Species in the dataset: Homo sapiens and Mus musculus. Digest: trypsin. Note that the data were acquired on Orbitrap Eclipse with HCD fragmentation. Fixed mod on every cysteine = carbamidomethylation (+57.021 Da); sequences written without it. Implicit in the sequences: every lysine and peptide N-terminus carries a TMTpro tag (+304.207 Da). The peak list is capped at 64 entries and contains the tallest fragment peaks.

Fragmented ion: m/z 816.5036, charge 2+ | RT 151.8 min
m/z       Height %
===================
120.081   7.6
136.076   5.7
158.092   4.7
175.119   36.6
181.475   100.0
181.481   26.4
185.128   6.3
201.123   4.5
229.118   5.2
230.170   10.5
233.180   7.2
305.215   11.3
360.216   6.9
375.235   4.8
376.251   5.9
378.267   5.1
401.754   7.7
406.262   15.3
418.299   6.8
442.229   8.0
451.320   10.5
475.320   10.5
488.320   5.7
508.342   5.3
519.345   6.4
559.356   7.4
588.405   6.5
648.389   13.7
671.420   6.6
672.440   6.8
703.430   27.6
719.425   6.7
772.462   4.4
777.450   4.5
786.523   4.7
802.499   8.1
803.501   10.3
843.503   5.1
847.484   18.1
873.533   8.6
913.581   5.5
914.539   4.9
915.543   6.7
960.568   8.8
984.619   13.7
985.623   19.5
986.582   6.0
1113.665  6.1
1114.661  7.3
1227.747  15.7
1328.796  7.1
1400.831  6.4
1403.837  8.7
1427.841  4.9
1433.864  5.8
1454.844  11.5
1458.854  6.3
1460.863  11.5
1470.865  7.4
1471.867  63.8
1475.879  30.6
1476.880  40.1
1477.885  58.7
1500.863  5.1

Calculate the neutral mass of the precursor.
Neutral mass: 1630.993 Da; formula: (m/z − 1.00728) × 2.

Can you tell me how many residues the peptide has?
A total of 12 residues.

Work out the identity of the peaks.
175.119: y1+, 375.235: y3+, 488.320: y4+, 559.356: y5+, 672.440: y6+, 913.581: y8+, 984.619: y9+, 1113.665: y10+, 406.262: b1+, 519.345: b2+, 648.389: b3+, 719.425: b4+, 847.484: b5+, 960.568: b6+, 158.092: y1-NH3+, 378.267: a1+, 442.229: int. LEAQ, 305.215: whole tag, 1114.661: y10+ isotope

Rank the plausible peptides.
TLEAQIIALTVR
ID confidence: near certain, 99%
Likely co-fragmented peptide: AVLDVAETGTEAAAATGVIGGIR, charge 3, m/z 816.12; its peaks: 475.320: b2+, 588.405: b3+, 671.420: y7+, 703.430: b4+, 772.462: y8+, 802.499: b5+, 843.503: y9+, 873.533: b6+, 914.539: y10+